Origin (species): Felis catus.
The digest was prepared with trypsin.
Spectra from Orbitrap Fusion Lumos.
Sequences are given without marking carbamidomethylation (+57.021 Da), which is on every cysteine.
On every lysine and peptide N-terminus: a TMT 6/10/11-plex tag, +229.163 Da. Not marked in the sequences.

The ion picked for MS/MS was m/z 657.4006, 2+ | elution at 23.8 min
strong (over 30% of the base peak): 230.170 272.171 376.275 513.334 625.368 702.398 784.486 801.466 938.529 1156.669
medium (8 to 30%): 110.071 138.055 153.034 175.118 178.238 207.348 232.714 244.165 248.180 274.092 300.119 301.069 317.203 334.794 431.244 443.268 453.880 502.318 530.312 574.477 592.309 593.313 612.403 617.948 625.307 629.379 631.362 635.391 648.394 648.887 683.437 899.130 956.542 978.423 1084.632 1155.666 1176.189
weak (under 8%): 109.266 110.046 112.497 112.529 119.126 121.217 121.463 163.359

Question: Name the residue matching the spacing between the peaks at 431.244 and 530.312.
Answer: Gap of 99.068 observed, consistent with residue mass 99.068 for valine (V).

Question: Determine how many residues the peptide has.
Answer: Length: 8 residues.

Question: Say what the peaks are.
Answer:
m/z 376.275: y1 +K
m/z 513.334: y2 +H
m/z 612.403: y3 +V
m/z 683.437: y4 +A
m/z 784.486: y5 +T
m/z 317.203: b1 +S
m/z 431.244: b2 +N
m/z 530.312: b3 +V
m/z 631.362: b4 +T
m/z 702.398: b5 +A
m/z 801.466: b6 +V
m/z 938.529: b7 +H
m/z 502.318: a3
m/z 648.394: precursor-H2O++
m/z 648.887: precursor-NH3++
m/z 110.071: Imm-H
m/z 230.170: whole tag

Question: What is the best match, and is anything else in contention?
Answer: SNVTAVHK
Confidence: 99%
Not ruled out: none in contention

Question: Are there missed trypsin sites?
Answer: Missed cleavages: none.

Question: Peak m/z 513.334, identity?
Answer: m/z 513.334, ion y2, the last 2 residues (HK), charge 1+.